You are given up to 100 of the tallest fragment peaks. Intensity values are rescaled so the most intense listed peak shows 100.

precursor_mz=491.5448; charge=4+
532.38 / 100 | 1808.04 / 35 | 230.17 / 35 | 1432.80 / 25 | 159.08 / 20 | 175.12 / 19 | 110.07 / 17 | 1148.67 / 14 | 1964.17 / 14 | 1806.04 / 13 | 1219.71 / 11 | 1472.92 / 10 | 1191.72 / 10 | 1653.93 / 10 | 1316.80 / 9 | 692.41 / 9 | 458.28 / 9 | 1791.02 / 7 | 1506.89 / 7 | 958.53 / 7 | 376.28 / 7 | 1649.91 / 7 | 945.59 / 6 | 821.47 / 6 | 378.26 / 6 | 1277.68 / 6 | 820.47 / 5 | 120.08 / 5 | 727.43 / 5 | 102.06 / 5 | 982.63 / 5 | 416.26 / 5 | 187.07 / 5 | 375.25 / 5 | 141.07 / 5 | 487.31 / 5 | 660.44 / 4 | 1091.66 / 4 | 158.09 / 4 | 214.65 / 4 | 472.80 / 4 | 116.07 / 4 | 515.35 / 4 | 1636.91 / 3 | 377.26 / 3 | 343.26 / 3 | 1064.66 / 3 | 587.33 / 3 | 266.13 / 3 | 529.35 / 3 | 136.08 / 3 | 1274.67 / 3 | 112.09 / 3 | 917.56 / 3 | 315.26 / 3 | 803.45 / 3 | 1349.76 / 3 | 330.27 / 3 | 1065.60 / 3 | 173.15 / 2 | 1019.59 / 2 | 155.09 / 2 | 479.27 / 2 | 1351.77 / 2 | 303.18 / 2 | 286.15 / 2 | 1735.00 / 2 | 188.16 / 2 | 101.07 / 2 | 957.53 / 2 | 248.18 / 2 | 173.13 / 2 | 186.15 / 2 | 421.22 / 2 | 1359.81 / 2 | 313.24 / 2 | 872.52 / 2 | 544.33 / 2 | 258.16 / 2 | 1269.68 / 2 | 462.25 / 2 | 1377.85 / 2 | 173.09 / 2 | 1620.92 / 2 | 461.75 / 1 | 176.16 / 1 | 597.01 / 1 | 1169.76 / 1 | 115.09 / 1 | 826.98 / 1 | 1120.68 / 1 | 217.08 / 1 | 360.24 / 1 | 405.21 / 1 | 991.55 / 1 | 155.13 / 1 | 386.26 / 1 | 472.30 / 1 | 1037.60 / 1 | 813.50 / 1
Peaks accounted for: 175.12 -> y1+ | 532.38 -> y2+ | 872.52 -> y6+ | 1019.59 -> y7+ | 1620.92 -> y10+ | 343.26 -> b1+ | 458.28 -> b2+ | 587.33 -> b3+ | 472.80 -> b4++ | 1091.66 -> b5+ | 1148.67 -> b6+ | 1219.71 -> b7+ | 158.09 -> y1-NH3+ | 515.35 -> y2-NH3+ | 727.43 -> y4-NH3+ | 1359.81 -> y8-NH3+ | 315.26 -> a1+ | 1120.68 -> a6+ | 1191.72 -> a7+ | 102.06 -> E immonium | 112.09 -> R-NH3 immonium | 120.08 -> F immonium | 230.17 -> intact tag
Ranked matches:
- [+229.1629]-LDEK[+229.1629]FGAPDK[+229.1629]R - 0.99
Mods: a TMT 6/10/11-plex tag on the N-terminus, a TMT 6/10/11-plex tag on K4 and a TMT 6/10/11-plex tag on K10; Formula: C80[13C]12H150N19[15N]3O24; Calculated mass: 1962.1507 Da; Mass error: -0.3 ppm; Explained intensity: 41%; Cleavages seen: 9 of 10; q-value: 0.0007; Species: Homo sapiens; Measured neutral mass: 1962.150 Da; Residues the ladder does not order: P8-D9

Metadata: Species: Homo sapiens. Experimental condition: strain: iPSC line with NKX2-1 GFP and SFTPC tdTomato reporters; material: iPSC-derived alveolar epithelial type 2 cells; genotype: doxycycline-inducible KRAS G12D in AAVS1; extract: whole proteome; tmt mix: doxycycline vs vehicle. The enzyme used for digestion was trypsin. Measurements were performed with Q Exactive HF-X as the instrument. Multiply charged fragments may be listed at their singly charged m/z, since the data were charge-deconvoluted.